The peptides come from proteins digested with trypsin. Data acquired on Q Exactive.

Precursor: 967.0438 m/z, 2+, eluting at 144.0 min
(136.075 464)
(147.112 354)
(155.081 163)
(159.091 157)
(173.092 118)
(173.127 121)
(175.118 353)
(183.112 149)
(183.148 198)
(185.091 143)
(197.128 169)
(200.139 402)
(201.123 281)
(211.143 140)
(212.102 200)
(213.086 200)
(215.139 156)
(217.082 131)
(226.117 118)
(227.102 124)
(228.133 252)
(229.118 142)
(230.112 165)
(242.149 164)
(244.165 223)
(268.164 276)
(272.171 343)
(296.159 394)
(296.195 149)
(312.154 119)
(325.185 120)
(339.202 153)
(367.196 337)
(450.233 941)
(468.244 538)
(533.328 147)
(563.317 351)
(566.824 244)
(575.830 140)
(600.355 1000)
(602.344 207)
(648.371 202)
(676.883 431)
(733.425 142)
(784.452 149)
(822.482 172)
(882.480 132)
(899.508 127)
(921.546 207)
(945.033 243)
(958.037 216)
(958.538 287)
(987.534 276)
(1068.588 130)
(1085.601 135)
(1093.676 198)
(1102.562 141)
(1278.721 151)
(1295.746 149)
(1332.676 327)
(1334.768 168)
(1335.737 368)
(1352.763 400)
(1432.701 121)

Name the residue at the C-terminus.
Arginine, written R.

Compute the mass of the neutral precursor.
(m/z − 1.00728) × 2 = 1932.073 Da.

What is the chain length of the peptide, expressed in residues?
Residue count: 19.

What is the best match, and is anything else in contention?
1) [Gln->pyro-Glu]-QALATIGPISVAIDATRPR 99%

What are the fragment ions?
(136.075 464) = unknown
(147.112 354) = unknown
(155.081 163) = a2
(159.091 157) = unknown
(173.092 118) = internal AT
(173.127 121) = internal IS-CO
(175.118 353) = y1
(183.112 149) = internal IS-H2O
(183.148 198) = internal PI-CO
(185.091 143) = unknown
(197.128 169) = internal TI-H2O
(200.139 402) = unknown
(201.123 281) = internal IS
(211.143 140) = internal PI
(212.102 200) = unknown
(213.086 200) = unknown
(215.139 156) = internal TI
(217.082 131) = unknown
(226.117 118) = unknown
(227.102 124) = unknown
(228.133 252) = unknown
(229.118 142) = internal ID
(230.112 165) = unknown
(242.149 164) = unknown
(244.165 223) = unknown
(268.164 276) = a3
(272.171 343) = y2
(296.159 394) = b3
(296.195 149) = unknown
(312.154 119) = unknown
(325.185 120) = unknown
(339.202 153) = a4
(367.196 337) = b4
(450.233 941) = b5-H2O
(468.244 538) = b5
(533.328 147) = unknown
(563.317 351) = b6-H2O
(566.824 244) = unknown
(575.830 140) = unknown
(600.355 1000) = y5
(602.344 207) = unknown
(648.371 202) = y12^2+
(676.883 431) = y13^2+
(733.425 142) = y14^2+
(784.452 149) = unknown
(822.482 172) = unknown
(882.480 132) = y8-NH3
(899.508 127) = y8
(921.546 207) = unknown
(945.033 243) = unknown
(958.037 216) = prec-H2O^2+
(958.538 287) = prec-NH3^2+
(987.534 276) = unknown
(1068.588 130) = unknown
(1085.601 135) = y10
(1093.676 198) = unknown
(1102.562 141) = unknown
(1278.721 151) = y12-NH3
(1295.746 149) = y12
(1332.676 327) = unknown
(1334.768 168) = unknown
(1335.737 368) = y13-NH3
(1352.763 400) = y13
(1432.701 121) = unknown